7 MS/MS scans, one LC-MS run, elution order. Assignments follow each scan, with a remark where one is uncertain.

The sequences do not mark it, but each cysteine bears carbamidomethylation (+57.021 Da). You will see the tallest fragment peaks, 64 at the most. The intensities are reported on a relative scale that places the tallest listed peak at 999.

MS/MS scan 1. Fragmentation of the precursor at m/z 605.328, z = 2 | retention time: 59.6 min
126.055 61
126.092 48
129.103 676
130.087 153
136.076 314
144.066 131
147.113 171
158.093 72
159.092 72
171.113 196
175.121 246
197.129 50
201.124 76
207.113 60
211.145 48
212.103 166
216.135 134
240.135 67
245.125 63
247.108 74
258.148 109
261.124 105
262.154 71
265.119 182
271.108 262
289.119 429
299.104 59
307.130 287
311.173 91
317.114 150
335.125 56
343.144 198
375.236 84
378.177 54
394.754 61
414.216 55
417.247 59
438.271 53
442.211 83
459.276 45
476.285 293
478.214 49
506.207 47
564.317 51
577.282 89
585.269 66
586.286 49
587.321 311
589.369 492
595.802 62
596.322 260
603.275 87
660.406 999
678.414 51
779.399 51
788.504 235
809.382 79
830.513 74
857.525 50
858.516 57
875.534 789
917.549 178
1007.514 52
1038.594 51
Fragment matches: nothing assigned
Peptide call: unknown

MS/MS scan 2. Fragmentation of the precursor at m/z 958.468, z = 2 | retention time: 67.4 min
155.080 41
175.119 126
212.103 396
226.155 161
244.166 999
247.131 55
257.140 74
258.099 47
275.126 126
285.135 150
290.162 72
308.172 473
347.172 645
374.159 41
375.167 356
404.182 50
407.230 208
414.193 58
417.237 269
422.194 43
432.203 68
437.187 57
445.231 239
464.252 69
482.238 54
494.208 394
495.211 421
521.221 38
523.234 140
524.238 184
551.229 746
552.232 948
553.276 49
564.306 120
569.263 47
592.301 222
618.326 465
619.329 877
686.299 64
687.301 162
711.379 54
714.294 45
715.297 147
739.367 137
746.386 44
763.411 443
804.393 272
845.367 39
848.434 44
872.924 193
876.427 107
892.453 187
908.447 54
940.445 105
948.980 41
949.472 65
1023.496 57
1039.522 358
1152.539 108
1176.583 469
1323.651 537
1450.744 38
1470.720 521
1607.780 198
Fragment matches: 175.119 -> y_1, 482.238 -> y_4, 553.276 -> y_5, 763.411 -> y_7, 892.453 -> y_8, 1039.522 -> y_9, 1176.583 -> y_10, 1323.651 -> y_11, 1470.720 -> y_12, 1607.780 -> y_13, 804.393 -> y_13^2+, 872.924 -> y_14^2+, 908.447 -> y_15^2+, 308.172 -> b_3, 445.231 -> b_4, 592.301 -> b_5, 739.367 -> b_6, 876.427 -> b_7, 1023.496 -> b_8, 1152.539 -> b_9, 746.386 -> y_7-NH3, 290.162 -> b_3-H2O, 417.237 -> a_4, 564.306 -> a_5, 711.379 -> a_6, 848.434 -> a_7, 422.194 -> internal HHF, 432.203 -> internal HFF, 569.263 -> internal HHFF
Peptide call: VAHHFFHFEPLAGSYR via the M+1 peak
Confidence in the match: 0.90
Elemental formula: C92H123N25O21; Bonds covered: 12 of 15; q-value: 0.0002

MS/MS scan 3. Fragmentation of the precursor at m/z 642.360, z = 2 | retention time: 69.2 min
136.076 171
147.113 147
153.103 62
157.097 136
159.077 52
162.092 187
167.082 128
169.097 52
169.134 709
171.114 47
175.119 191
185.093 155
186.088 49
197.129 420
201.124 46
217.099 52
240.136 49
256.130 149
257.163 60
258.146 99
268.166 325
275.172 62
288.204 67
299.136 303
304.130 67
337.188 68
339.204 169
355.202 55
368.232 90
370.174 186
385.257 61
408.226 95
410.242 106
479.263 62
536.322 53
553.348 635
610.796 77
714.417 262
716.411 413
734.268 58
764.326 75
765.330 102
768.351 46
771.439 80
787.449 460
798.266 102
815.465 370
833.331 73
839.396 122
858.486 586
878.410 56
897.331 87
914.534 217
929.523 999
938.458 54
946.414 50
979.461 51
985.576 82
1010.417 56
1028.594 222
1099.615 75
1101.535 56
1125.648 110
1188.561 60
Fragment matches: 175.119 -> y_1, 288.204 -> y_2, 385.257 -> y_3, 553.348 -> y_5, 716.411 -> y_6, 787.449 -> y_7, 858.486 -> y_8, 929.523 -> y_9, 1028.594 -> y_10, 1125.648 -> y_11, 159.077 -> b_2, 256.130 -> b_3, 355.202 -> b_4, 368.232 -> y_3-NH3, 536.322 -> y_5-NH3, 337.188 -> b_4-H2O, 408.226 -> b_5-H2O, 479.263 -> b_6-H2O, 169.097 -> internal AP, 169.134 -> internal PV-CO, 171.114 -> internal VA, 197.129 -> internal PV, 268.166 -> internal APV, 339.204 -> internal APVA, 410.242 -> internal PVAAA, 136.076 -> immonium Y
Peptide call: SAPVAAAYPAPLR
Confidence in the match: 0.99
Elemental formula: C59H94N16O16; Bonds covered: 10 of 12; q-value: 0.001; Protein match: Putative cuticle protein (BmorCPR70, C0H6R2); Protein positions: 169-181; Taxon: Bombyx mori

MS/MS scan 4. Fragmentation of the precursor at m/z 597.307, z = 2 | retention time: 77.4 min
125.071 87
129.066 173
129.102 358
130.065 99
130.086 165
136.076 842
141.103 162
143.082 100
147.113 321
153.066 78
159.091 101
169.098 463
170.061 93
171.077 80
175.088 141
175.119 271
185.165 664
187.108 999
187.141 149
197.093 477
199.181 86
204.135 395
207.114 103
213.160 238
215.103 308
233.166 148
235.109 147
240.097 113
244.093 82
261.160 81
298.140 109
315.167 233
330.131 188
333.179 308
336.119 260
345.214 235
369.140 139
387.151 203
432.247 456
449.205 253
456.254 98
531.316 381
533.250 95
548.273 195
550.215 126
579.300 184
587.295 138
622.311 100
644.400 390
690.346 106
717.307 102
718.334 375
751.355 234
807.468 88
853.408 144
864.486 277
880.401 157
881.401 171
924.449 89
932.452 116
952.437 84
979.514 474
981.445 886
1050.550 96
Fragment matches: 147.113 -> y_1, 204.135 -> y_2, 333.179 -> y_3, 432.247 -> y_4, 531.316 -> y_5, 644.400 -> y_6, 807.468 -> y_7, 864.486 -> y_8, 979.514 -> y_9, 1050.550 -> y_10, 215.103 -> b_2, 330.131 -> b_3, 387.151 -> b_4, 550.215 -> b_5, 129.102 -> y_1-H2O, 130.086 -> y_1-NH3, 315.167 -> y_3-H2O, 197.093 -> b_2-H2O, 369.140 -> b_4-H2O, 187.108 -> a_2, 185.165 -> internal IV-CO, 213.160 -> internal IV, 244.093 -> internal ADG, 336.119 -> internal DGY, 449.205 -> internal DGYI, 136.076 -> immonium Y
Peptide call: [Acetyl]-TADGYIVVEGK
Confidence in the match: 0.90
Elemental formula: C53H84N12O19; Bonds covered: 10 of 10; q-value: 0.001

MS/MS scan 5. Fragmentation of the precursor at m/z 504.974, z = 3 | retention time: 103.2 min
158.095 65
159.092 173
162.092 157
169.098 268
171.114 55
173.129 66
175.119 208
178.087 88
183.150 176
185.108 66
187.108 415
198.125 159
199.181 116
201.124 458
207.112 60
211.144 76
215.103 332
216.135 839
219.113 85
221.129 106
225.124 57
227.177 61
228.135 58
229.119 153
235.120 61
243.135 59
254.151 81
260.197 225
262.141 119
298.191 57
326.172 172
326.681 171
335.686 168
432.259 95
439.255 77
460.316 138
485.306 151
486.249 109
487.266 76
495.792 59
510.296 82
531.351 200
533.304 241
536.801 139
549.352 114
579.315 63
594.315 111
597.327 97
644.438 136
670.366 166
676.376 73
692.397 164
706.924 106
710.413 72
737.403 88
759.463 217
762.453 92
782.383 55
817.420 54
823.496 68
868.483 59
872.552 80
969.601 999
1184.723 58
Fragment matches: 260.197 -> y_2, 460.316 -> y_4, 531.351 -> y_5, 644.438 -> y_6, 759.463 -> y_7, 872.552 -> y_8, 969.601 -> y_9, 485.306 -> y_9^2+, 549.352 -> y_10^2+, 1184.723 -> y_11, 706.924 -> y_13^2+, 215.103 -> b_2, 868.483 -> b_8, 187.108 -> a_2, 326.172 -> internal PID, 439.255 -> internal PIDI, 510.296 -> internal PIDIA, 597.327 -> internal PIDIAS
Peptide call: VDISKPIDIASLIK via the M+1 peak
Confidence in the match: 0.99
Elemental formula: C69H122N16O21; Bonds covered: 11 of 13; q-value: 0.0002; Protein match: Large ribosomal subunit protein uL15m (101742656, A0A8R1WN32); Protein positions: 108-121; Taxon: Bombyx mori

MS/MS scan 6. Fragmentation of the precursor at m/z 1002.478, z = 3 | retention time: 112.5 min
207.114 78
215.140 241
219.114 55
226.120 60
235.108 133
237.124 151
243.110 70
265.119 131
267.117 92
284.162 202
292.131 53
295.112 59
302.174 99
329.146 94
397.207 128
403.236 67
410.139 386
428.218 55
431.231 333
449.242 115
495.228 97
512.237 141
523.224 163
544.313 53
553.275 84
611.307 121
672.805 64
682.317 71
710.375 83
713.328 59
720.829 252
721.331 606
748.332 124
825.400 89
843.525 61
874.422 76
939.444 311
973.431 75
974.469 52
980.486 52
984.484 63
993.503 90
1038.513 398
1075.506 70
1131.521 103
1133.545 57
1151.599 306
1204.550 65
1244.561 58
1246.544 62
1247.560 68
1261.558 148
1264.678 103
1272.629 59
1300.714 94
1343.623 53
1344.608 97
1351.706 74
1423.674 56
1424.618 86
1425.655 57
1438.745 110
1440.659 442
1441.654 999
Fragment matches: 397.207 -> y_3, 512.237 -> y_4, 611.307 -> y_5, 710.375 -> y_6, 825.400 -> y_7, 939.444 -> y_8, 1038.513 -> y_9, 1151.599 -> y_10, 1264.678 -> y_11, 1351.706 -> y_12, 1438.745 -> y_13, 295.112 -> b_2, 410.139 -> b_3, 523.224 -> b_4, 748.332 -> b_6, 1261.558 -> b_11, 1424.618 -> b_12, 267.117 -> a_2, 495.228 -> a_4, 292.131 -> internal GYA, 329.146 -> internal VND, 428.218 -> internal VNDV, 553.275 -> internal PQNNV, 682.317 -> internal PQNNVE
Peptide call: YMDLPQNNVEGYAASSLLVNDVVDSYK via the M+1 peak
Confidence in the match: 0.98
Elemental formula: C132H202N32O46S; Bonds covered: 17 of 26; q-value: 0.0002

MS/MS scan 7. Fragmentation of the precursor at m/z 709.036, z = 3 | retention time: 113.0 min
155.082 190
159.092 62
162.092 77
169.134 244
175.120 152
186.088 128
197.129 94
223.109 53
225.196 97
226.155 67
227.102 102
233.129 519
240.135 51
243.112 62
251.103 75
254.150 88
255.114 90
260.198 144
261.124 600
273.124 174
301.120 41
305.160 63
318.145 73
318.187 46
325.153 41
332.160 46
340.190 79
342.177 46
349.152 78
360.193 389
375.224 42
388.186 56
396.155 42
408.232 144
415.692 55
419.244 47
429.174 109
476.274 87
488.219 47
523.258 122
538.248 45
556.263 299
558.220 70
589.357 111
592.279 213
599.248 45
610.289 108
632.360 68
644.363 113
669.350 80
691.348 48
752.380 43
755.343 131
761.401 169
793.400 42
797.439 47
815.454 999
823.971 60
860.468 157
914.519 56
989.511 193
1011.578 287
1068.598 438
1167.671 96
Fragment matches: 260.198 -> y_2, 375.224 -> y_3, 476.274 -> y_4, 589.357 -> y_5, 815.454 -> y_7, 408.232 -> y_7^2+, 914.519 -> y_8, 1011.578 -> y_9, 1068.598 -> y_10, 1167.671 -> y_11, 261.124 -> b_2, 360.193 -> b_3, 523.258 -> b_4, 610.289 -> b_5, 797.439 -> y_7-H2O, 243.112 -> b_2-H2O, 592.279 -> b_5-H2O, 755.343 -> b_6-H2O, 233.129 -> a_2, 155.082 -> internal GP, 169.134 -> internal PV-CO, 186.088 -> internal GQ, 197.129 -> internal PV, 223.109 -> internal YS-CO, 227.102 -> internal PE, 251.103 -> internal YS, 254.150 -> internal VGP, 340.190 -> internal PEL, 342.177 -> internal GQVG, 349.152 -> internal YGQ, 556.263 -> internal PELTD, 669.350 -> internal PELTDI
Peptide call: [Acetyl]-AFVYSYGQVGPVPELTDIK
Confidence in the match: 0.90
Elemental formula: C100H149N21O30; Bonds covered: 13 of 18; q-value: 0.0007; Protein match: Ommochrome-binding protein-like (A0A8R2QZG2); Protein positions: 159-177; Taxon: Bombyx mori

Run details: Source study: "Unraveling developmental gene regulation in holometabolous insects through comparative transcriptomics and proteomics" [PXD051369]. In terms of species, the sample is from Bombyx mori. Recorded for this sample: material: whole animal; time: pupa, day 3 post-pupation; stage: pupa. Peptides were produced with trypsin as the protease. Precursors were fragmented using HCD; instrument: Orbitrap Exploris 480.